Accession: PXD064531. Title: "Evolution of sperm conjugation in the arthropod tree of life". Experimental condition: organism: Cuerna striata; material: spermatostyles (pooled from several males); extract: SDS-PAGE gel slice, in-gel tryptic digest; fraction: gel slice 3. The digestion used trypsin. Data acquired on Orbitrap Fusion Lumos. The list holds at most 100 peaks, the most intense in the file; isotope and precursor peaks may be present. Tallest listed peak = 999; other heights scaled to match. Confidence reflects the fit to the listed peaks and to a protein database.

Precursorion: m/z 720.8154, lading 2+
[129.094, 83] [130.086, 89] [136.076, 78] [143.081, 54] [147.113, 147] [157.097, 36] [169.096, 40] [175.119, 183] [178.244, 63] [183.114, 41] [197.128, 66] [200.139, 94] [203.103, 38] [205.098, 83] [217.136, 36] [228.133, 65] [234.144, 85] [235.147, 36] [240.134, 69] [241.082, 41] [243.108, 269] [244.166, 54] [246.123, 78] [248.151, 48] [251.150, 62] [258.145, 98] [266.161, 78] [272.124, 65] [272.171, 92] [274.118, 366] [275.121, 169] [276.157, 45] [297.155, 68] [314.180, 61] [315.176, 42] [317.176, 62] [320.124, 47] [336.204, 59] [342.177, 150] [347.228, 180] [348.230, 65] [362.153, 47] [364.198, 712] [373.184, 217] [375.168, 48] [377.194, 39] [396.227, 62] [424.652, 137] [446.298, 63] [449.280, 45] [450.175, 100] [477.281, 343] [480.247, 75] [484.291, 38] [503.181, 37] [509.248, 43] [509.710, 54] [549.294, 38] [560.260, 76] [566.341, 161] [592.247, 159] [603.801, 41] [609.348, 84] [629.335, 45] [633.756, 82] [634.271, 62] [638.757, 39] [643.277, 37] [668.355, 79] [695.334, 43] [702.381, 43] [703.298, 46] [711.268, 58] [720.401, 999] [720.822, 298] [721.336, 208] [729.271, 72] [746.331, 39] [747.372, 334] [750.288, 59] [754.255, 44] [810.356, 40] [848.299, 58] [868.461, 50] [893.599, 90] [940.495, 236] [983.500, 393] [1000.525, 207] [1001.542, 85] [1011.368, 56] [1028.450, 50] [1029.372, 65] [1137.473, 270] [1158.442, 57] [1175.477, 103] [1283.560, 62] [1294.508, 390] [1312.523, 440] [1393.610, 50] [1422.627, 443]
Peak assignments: 147.113 -> y1, 276.157 -> y2, 480.247 -> y4, 1175.477 -> y9, 266.161 -> b2, 509.248 -> b4, 695.334 -> b5, 848.299 -> b6, 424.652 -> b6^2, 509.710 -> b8^2, 1294.508 -> b10, 130.086 -> y1-NH3, 258.145 -> y2-H2O, 729.271 -> y6-NH3, 1158.442 -> y9-NH3, 643.277 -> y10-H2O^2, 248.151 -> b2-H2O, 377.194 -> b3-H2O, 638.757 -> b10-H2O^2
Interpretation: HKENWDIGFEK with a calcium ion in place of two protons (+37.947 Da); the site is not settled
How sure: strong
Protein match: Cytosol aminopeptidase domain-containing protein (g.27273, A0A1B6GLC1)